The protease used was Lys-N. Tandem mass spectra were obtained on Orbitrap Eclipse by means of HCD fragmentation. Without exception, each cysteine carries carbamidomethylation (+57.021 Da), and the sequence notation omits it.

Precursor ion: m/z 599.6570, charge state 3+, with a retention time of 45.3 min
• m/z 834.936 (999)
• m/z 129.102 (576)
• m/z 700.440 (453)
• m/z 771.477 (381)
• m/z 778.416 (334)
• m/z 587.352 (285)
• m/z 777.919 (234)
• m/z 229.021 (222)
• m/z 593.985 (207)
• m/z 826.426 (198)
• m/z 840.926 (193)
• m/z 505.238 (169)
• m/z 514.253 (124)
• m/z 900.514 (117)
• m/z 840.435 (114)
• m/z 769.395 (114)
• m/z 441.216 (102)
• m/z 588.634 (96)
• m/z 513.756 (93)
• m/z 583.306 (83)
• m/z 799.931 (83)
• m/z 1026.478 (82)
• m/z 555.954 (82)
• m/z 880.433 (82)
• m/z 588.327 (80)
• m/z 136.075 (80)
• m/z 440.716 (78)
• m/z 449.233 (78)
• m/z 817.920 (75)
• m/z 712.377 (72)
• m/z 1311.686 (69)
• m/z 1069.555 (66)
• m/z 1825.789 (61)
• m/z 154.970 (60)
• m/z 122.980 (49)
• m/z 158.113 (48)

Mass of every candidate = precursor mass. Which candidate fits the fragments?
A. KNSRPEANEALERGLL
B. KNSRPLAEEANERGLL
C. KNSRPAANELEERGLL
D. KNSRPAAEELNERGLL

KNSRPEANEALERGLL, choice A. Matches (b and y ions) = 10 for A, 4 for B, 4 for C and 4 for D.

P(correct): 0.99
Interpreted peaks:
440.716 b8-NH3++
449.233 b8++
505.238 b9-NH3++
513.756 b9++
587.352 y5
593.985 precursor-NH3+++
700.440 y6
712.377 b6
769.395 y14-NH3++
771.477 y7
777.919 y14++
778.416 y14++ 13C
826.426 y15-NH3++
834.936 y15++
880.433 b8-NH3
900.514 y8
1311.686 y12